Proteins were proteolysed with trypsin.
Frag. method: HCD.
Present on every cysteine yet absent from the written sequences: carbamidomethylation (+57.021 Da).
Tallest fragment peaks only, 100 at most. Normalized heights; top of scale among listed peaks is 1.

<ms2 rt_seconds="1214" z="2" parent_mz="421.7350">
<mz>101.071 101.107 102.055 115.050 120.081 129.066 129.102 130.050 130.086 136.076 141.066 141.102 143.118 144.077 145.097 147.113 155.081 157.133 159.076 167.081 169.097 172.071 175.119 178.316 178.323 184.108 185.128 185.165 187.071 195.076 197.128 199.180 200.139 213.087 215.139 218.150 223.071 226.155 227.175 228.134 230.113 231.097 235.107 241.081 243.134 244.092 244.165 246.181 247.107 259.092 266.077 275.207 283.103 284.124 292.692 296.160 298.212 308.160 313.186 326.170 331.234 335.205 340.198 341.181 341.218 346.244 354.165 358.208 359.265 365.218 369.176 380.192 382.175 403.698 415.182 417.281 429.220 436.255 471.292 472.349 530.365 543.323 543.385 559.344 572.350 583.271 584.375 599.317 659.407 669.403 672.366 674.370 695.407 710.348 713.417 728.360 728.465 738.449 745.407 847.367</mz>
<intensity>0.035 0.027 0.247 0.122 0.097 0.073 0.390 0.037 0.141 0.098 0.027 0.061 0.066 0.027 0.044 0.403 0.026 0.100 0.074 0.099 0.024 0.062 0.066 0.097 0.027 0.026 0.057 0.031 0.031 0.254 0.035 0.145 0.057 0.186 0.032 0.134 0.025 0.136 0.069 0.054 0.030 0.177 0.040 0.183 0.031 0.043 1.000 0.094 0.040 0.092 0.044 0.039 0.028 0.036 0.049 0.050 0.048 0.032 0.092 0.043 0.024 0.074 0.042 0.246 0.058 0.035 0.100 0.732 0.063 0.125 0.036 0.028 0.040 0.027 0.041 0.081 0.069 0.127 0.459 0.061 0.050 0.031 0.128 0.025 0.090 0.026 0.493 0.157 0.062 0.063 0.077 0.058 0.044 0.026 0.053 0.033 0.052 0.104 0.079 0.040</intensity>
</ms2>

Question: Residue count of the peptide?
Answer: Its length is 7 residues.

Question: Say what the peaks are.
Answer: 147.113 is y1, 244.165 is y2, 358.208 is y3, 471.292 is y4, 584.375 is y5, 292.692 is y5^2+, 713.417 is y6, 259.092 is b2, 129.102 is y1-H2O, 130.086 is y1-NH3, 226.155 is y2-H2O, 340.198 is y3-H2O, 341.181 is y3-NH3, 695.407 is y6-H2O, 241.081 is b2-H2O, 354.165 is b3-H2O, 102.055 is a1, 231.097 is a2, 199.180 is int LI-CO, 200.139 is int IN-CO, 215.139 is int EL-CO, 227.175 is int LI, 228.134 is int IN, 243.134 is int EL, 341.218 is int LIN, 101.107 is imm(K)

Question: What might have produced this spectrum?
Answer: EELINPK (almost certain)
Apparently also in the isolation window: GGEYAFAK, 2+, precursor 421.71. Ions: 115.050 is b2, 218.150 is y2, 244.092 is b3, 365.218 is y3, 436.255 is y4, 599.317 is y5, 728.360 is y6